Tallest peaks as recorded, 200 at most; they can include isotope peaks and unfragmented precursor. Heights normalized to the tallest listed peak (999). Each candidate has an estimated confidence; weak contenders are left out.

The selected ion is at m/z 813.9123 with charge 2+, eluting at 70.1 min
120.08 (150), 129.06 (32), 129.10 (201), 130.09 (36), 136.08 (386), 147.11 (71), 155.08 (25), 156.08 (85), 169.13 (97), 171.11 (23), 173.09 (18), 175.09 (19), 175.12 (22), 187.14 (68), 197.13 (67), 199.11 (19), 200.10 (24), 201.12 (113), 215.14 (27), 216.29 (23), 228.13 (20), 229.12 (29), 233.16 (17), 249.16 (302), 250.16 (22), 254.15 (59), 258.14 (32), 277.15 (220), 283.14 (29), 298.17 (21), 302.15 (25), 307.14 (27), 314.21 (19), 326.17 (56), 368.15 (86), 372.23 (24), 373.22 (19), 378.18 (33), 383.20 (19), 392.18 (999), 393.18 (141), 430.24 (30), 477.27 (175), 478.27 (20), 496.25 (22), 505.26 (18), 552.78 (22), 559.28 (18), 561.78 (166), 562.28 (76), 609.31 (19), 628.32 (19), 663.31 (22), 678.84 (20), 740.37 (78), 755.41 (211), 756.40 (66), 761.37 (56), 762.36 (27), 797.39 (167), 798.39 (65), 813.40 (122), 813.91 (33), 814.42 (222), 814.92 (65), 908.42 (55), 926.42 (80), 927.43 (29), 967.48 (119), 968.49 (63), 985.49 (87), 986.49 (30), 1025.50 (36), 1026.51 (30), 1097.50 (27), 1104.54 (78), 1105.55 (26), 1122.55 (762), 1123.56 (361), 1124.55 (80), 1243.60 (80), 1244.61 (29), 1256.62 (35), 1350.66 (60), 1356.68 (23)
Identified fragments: 156.08 [y1 +H]; 368.15 [y3 +PD]; 496.25 [y4 +K]; 740.37 [y6 +PF]; 797.39 [y7 +G]; 926.42 [y8 +E]; 1025.50 [y9 +V]; 1122.55 [y10 +P]; 561.78 [y10^2]; 1350.66 [y12 +DI]; 277.15 [b2 +YL]; 392.18 [b3 +D]; 505.26 [b4 +I]; 908.42 [y8-18]; 1104.54 [y10-18]; 249.16 [a2]; 477.27 [a4]; 813.91 [p^2]; 155.08 [internal-GP]; 169.13 [internal-PV-28]; 197.13 [internal-PV]; 201.12 [internal-LD-28]; 229.12 [internal-LD]; 302.15 [internal-GPF]; 326.17 [internal-DIP]; 373.22 [internal-PFK]; 430.24 [internal-GPFK]; 120.08 [immonium F]; 136.08 [immonium Y]; 250.16 [a2 M+1]; 393.18 [b3 M+1]; 478.27 [a4 M+1]; 562.28 [y10^2 M+1]; 798.39 [y7 M+1]; 927.43 [y8 M+1]; 1026.51 [y9 M+1]; 1105.55 [y10-18 M+1]; 1123.56 [y10 M+1]
Interpretation: YLDIPVEGPFKPDH
How sure: 99%
PTMs: none; Elemental formula: C77H111N17O22; Matched intensity: 69%; Bond coverage: 10 of 13; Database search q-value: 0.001; Organism: Nasonia vitripennis; Neutral mass: 1625.810 Da; Peptide ends: one end was not made by the enzyme; Stretches of unproven order: Y1-L2, P9-F10, P12-D13

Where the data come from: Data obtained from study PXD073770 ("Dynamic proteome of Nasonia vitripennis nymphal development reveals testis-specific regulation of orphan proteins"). Biological source: Nasonia vitripennis. The protease here was trypsin. The spectra were recorded on Q Exactive HF.